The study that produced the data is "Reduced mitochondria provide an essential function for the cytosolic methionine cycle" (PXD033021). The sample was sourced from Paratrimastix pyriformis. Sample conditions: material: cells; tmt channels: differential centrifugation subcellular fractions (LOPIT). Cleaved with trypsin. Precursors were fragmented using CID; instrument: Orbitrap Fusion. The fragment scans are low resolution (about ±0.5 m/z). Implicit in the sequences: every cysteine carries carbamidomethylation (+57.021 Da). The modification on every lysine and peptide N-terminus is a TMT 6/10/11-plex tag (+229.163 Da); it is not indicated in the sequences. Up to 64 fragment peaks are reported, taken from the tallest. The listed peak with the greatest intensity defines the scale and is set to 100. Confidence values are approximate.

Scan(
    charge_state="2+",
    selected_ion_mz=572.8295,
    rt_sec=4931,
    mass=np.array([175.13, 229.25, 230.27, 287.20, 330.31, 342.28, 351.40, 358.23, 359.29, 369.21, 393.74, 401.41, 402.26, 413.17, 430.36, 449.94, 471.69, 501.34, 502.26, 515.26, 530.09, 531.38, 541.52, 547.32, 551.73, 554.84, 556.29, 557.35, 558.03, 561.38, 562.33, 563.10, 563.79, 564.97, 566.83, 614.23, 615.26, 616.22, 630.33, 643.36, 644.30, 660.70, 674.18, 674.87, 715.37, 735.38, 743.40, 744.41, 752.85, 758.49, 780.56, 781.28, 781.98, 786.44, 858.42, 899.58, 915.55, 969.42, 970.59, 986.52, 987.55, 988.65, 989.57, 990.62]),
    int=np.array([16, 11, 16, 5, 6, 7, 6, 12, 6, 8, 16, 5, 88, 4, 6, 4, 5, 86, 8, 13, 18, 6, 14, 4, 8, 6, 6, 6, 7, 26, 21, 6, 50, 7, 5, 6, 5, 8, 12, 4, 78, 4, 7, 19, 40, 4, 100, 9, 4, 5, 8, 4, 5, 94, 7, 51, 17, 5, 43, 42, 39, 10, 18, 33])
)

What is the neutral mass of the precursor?
From (m/z − 1.00728) × 2 we get 1143.644 Da.

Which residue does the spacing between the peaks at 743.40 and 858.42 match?
The gap comes to 115.02. The residue that fits is aspartate (D), residue mass 115.03.

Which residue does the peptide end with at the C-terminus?
Arginine, written R.

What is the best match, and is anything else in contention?
GDLEAALAR 99%

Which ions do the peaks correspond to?
| m/z | ion |
|---|---|
| 175.13 | y1 |
| 287.20 | b1 |
| 342.28 | y3-NH3 |
| 359.29 | y3 |
| 402.26 | b2 |
| 413.17 | y4-NH3 |
| 430.36 | y4 |
| 501.34 | y5 |
| 502.26 | y5 iso1 |
| 515.26 | b3 |
| 563.79 | precursor-H2O++ |
| 630.33 | y6 |
| 644.30 | b4 |
| 715.37 | b5 |
| 743.40 | y7 |
| 744.41 | y7 iso1 |
| 758.49 | a6 |
| 786.44 | b6 |
| 858.42 | y8 |
| 899.58 | b7 |
| 970.59 | b8 |

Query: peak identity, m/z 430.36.
The peak at m/z 430.36 comes from y4, that is, the last 4 residues (ALAR), charge 1+.

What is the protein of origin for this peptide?
alpha-1,6-mannosyl-glycoprotein 6-beta-N-acetylglucosaminyltransferase (PAPYR_1100, A0ABQ8UUD4), residues 45 to 53.

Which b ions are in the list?
b1, b2, b3, b4, b5, b6, b7 and b8.